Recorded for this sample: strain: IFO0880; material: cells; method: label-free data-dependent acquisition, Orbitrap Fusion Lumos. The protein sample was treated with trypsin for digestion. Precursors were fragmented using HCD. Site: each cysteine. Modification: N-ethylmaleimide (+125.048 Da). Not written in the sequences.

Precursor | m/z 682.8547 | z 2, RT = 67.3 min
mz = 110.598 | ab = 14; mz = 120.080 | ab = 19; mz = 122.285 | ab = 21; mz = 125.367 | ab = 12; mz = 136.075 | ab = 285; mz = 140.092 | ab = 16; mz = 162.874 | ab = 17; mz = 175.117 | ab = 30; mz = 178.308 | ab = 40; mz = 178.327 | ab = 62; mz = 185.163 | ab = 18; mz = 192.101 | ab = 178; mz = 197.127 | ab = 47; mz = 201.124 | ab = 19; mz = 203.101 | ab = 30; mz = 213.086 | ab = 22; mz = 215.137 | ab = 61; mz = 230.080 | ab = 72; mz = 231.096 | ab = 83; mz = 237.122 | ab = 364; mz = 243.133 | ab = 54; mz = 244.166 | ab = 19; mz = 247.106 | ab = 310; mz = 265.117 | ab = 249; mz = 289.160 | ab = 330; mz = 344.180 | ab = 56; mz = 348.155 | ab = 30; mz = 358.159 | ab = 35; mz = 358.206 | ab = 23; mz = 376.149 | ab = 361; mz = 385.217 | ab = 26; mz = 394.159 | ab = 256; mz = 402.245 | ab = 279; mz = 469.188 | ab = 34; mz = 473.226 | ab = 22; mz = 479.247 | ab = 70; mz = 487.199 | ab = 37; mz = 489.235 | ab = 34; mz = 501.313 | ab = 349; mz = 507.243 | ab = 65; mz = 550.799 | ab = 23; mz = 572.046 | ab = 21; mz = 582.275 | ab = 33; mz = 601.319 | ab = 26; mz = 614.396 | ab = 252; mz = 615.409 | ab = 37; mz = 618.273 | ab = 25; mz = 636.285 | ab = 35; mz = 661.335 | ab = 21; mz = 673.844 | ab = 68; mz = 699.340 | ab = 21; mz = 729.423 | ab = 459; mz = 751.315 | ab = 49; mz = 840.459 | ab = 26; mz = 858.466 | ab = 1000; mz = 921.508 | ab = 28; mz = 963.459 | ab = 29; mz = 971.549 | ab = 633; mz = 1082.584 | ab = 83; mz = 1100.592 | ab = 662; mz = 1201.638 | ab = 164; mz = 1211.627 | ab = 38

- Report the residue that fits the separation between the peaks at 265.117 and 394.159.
  The match is glutamate (E): gap 129.042, residue mass 129.043.

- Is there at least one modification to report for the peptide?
  No modification to report.

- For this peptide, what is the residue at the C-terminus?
  The residue is arginine (R).

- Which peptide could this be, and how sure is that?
  YTEIEDIVIGGR
How sure: confident

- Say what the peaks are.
  175.117: y1, 289.160: y3, 402.245: y4, 501.313: y5, 614.396: y6, 729.423: y7, 858.466: y8, 971.549: y9, 1100.592: y10, 550.799: y10 2+, 1201.638: y11, 601.319: y11 2+, 265.117: b2, 394.159: b3, 507.243: b4, 636.285: b5, 751.315: b6, 963.459: b8, 385.217: y4-NH3, 840.459: y8-H2O, 1082.584: y10-H2O, 247.106: b2-H2O, 376.149: b3-H2O, 489.235: b4-H2O, 618.273: b5-H2O, 237.122: a2, 479.247: a4, 673.844: p-H2O 2+, 203.101: internal-TE-CO, 213.086: internal-TE-H2O, 215.137: internal-EI-CO, 231.096: internal-TE, 243.133: internal-EI, 344.180: internal-TEI, 358.159: internal-IED, 473.226: internal-TEIE, 487.199: internal-EIED, 136.075: imm. Y